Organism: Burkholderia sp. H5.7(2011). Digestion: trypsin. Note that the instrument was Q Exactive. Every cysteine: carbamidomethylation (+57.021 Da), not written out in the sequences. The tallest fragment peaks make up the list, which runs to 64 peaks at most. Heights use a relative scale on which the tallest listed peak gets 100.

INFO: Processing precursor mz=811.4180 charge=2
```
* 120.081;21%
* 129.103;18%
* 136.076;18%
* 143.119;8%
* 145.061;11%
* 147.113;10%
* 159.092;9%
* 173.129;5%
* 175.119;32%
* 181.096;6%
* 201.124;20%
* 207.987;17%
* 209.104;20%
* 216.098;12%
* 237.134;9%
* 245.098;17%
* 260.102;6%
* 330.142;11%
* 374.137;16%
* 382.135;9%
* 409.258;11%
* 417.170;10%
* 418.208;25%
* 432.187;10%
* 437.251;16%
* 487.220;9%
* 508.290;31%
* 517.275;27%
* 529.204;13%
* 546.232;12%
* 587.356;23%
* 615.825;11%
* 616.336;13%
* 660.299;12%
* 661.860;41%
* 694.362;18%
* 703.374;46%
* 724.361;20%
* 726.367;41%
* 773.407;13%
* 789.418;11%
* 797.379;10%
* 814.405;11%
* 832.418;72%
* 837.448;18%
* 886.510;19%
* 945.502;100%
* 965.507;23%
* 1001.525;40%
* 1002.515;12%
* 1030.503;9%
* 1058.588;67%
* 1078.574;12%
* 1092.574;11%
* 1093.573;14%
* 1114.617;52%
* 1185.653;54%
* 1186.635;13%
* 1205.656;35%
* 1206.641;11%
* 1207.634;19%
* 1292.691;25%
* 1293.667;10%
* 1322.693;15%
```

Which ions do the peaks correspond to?
| m/z | ion |
|---|---|
| 120.081 | immonium F |
| 145.061 | b(2) |
| 175.119 | y(1) |
| 216.098 | b(3) |
| 330.142 | b(4) |
| 417.170 | b(5) |
| 418.208 | y(4) |
| 517.275 | y(5) |
| 546.232 | b(6)-H2O |
| 616.336 | y(6) |
| 660.299 | b(7)-NH3 |
| 703.374 | y(7) |
| 814.405 | y(8)-H2O |
| 832.418 | y(8) |
| 945.502 | y(9) |
| 1058.588 | y(10) |
| 1205.656 | y(11) |
| 1292.691 | y(12) |

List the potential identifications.
SGANSFLLESVVGGER
Assignment confidence: high

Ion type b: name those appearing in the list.
b2, b3, b4 and b5.

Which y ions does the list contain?
y1, y4, y5, y6, y7, y8, y9, y10, y11 and y12.

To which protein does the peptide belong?
Anthranilate synthase component 1 (trpE, A0A124RUS6, Burkholderia cepacia), residues 43 to 58.